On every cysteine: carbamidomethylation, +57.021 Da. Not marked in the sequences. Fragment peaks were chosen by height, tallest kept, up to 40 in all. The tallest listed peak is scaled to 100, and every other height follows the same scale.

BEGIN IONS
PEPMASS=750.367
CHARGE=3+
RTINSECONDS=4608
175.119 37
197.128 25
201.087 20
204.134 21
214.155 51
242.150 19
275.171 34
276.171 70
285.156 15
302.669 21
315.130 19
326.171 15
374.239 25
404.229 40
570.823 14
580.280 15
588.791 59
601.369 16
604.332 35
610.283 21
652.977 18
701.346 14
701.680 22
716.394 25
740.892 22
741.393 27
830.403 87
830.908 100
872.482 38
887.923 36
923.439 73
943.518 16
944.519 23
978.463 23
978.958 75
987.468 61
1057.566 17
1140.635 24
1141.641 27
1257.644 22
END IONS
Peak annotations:
830.908: y14(2+) 13C
830.403: y14(2+)
978.958: y17-NH3(2+)
923.439: y16(2+)
276.171: b2
987.468: y17(2+)
588.791: y9(2+)
404.229: b3
175.119: y1
887.923: y15(2+)
604.332: y4
978.463: y17-H2O(2+)
701.680: y18(3+) 13C
302.669: y4(2+)
315.130: internal QAD
326.171: internal PID
580.280: y9-NH3(2+)
701.346: y18(3+)
Candidate: FKQADGTPIDQTVEDSWRR - 0.90
Elemental formula: C97H149N29O33
Theoretical neutral mass: 2248.0873 Da
Cleavages seen: 8 of 18
Protein's organism: Ruegeria pomeroyi
Neutral mass: 2248.079 Da
Likely also present: QIAENAGVDGAVVAGK [z=2] - y2 204.134, b2 242.150, y3 275.171, y4 374.239, y7 601.369, y8 716.394, y10 872.482, y11 943.518, y12 1057.566, y14 1257.644

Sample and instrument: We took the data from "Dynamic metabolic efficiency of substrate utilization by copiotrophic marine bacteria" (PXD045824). Species listed for the study: Alteromonas macleodii and Ruegeria pomeroyi DSS-3. Two copiotrophic marine bacteria, Ruegeria pomeroyi DSS-3 and Alteromonas macleodii MIT1002, were grown in batch culture on glucose, acetate, or both at equal carbon equivalents. Growth, uptake, respiration and gene and protein expression were followed through the growth cycle to understand determinants of bacterial growth and carbon use efficiency. Proteomes of biological triplicates were measured by label-free LC-MS/MS. Sample details: strain: DSS-3; material: cells; medium: glucose + acetate. The proteins were cleaved with trypsin. Measurements were performed with Orbitrap Fusion as the instrument.